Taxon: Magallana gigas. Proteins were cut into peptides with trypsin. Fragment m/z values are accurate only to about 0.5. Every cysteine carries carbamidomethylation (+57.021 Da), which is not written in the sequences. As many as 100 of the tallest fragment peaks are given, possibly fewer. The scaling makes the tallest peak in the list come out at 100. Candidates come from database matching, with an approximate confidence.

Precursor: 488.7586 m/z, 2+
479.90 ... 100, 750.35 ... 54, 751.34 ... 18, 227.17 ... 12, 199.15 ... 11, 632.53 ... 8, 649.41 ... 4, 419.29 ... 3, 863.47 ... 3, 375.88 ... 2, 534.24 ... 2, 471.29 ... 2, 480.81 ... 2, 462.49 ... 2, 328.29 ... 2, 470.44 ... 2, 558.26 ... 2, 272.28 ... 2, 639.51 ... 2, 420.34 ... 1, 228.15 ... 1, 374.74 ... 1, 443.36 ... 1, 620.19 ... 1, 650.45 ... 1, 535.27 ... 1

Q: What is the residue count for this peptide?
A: 8 residues long.

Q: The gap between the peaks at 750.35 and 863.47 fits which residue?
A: The two peaks differ by 113.12; this matches leucine or isoleucine (L/I), residue mass 113.08.

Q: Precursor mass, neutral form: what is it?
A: Mass (neutral) 975.503 Da, computed as (m/z − 1.00728) × 2.

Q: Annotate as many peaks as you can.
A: 199.15 a2, 227.17 b2, 272.28 y2, 328.29 b3, 375.88 y6++, 419.29 y3, 420.34 y3 isotope, 443.36 b4, 479.90 precursor-H2O++, 534.24 y4, 535.27 y4 isotope, 649.41 y5, 650.45 y5 isotope, 750.35 y6, 751.34 y6 isotope, 863.47 y7

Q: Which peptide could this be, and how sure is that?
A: ILTDDFPR
Match probability: 99%

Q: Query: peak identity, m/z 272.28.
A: m/z 272.28 is labelled y2, which refers to the last 2 residues (PR), charge 1+.

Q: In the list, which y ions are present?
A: y2, y3, y4, y5, y6 and y7.